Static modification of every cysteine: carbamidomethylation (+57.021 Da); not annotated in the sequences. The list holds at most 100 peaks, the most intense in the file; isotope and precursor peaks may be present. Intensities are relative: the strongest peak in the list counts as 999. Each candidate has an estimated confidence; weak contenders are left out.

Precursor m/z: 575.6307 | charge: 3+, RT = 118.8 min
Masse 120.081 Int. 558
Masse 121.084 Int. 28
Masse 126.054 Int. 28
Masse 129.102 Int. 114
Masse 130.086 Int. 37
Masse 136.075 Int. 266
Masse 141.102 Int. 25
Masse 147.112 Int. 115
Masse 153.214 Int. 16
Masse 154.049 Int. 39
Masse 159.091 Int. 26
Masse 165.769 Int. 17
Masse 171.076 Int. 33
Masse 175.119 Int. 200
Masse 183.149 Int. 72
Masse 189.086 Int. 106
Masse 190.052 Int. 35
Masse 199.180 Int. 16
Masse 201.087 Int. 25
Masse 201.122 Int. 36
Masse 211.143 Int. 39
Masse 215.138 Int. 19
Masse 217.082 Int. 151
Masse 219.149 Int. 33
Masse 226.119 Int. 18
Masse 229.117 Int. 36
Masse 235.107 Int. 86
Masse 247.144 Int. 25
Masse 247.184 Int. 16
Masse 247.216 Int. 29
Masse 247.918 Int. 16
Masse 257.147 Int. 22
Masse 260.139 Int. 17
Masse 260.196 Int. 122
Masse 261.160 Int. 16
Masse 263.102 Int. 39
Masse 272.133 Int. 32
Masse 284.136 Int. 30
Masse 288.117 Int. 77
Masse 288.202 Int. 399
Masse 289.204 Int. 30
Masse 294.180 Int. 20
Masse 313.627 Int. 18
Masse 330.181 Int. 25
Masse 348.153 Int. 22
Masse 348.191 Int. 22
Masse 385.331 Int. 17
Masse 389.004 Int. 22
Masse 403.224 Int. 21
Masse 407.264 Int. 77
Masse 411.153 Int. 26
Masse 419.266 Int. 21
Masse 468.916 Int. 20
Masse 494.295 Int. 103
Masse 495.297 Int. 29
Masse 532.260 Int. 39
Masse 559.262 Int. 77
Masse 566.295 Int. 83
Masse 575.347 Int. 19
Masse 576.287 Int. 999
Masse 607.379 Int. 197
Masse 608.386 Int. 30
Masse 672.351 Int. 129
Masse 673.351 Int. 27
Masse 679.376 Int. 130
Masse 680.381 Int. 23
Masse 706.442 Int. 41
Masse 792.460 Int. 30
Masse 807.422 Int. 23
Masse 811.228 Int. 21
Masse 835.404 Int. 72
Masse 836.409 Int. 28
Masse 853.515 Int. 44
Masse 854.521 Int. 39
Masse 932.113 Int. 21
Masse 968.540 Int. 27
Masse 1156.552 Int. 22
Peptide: SEAANGNLDFVLSFLK
Certainty: 99%
Chemical formula: C78H121N19O25
Calculated mass: 1723.8781 Da
Matched intensity: 35%
Backbone bonds with an ion: 10 of 15
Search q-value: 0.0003
From protein: Leucine-rich PPR motif-containing protein, mitochondrial (LRPPRC, P42704)
Position in protein: 514-529
Taxon: Homo sapiens
Precursor neutral mass: 1723.870 Da
Residues the ladder does not order: S1-E2, A4-L8
Annotation:
120.081	F immonium
121.084	F immonium isotope
129.102	y1-H2O
130.086	y1-NH3
147.112	y1
189.086	a2
217.082	b2
260.196	y2
288.117	b3
330.181	int. LSF-H2O
348.191	int. LSF
407.264	y3
494.295	y4
495.297	y4 isotope
607.379	y5
608.386	y5 isotope
706.442	y6
853.515	y7
854.521	y7 isotope
968.540	y8

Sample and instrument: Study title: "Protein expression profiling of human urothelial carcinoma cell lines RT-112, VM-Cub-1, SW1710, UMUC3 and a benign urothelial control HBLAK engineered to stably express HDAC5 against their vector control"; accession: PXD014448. The biological material was derived from Homo sapiens. Experimental condition: strain: UM-UC-3; material: cultured cells; genotype: empty vector control; health: urothelial carcinoma; medium: DMEM GlutaMAX with 10% fetal calf serum. For digestion, trypsin was used. Spectra from Q Exactive, fragmentation method HCD.